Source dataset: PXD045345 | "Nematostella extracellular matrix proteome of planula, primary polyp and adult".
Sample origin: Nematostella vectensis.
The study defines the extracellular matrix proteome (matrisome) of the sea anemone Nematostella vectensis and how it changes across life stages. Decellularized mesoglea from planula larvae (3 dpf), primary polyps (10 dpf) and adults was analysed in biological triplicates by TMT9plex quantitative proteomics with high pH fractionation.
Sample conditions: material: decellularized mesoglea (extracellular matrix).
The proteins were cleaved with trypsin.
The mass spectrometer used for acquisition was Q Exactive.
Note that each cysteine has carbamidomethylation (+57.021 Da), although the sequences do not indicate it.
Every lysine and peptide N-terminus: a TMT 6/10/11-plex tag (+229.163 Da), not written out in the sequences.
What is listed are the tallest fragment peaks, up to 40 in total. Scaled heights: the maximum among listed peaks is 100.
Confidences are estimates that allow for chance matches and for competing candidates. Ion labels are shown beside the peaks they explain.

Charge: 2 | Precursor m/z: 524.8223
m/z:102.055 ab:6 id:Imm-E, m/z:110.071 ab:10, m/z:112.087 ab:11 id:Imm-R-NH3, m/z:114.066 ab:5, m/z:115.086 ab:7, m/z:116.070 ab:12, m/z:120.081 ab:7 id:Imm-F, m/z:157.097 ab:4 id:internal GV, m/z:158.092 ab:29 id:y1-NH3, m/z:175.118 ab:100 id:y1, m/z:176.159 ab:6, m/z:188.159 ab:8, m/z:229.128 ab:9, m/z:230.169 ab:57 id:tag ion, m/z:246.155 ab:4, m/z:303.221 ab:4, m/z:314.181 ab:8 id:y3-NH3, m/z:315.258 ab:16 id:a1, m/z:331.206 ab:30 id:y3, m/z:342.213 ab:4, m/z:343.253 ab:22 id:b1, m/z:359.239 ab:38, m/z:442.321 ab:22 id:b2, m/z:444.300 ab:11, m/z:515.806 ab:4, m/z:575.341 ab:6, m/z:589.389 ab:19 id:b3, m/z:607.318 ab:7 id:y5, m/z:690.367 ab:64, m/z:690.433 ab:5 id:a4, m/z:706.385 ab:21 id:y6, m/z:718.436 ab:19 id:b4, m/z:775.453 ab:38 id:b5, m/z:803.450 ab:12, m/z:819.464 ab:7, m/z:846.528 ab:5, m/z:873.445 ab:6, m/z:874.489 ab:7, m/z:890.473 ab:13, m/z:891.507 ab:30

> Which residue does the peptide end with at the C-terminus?
Residue: arginine (R).

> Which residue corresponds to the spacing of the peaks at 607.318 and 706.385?
Here the gap is 99.067, a match for valine (V) with its residue mass of 99.068.

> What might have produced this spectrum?
IVFEGVR
P(correct): 99%
Close rivals: nothing close

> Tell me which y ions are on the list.
y1, y3, y5 and y6.

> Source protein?
Uncharacterized protein (NEMVEDRAFT_v1g198667, A7RL30), residues 1022 to 1028; number of other genes with the same peptide: 1.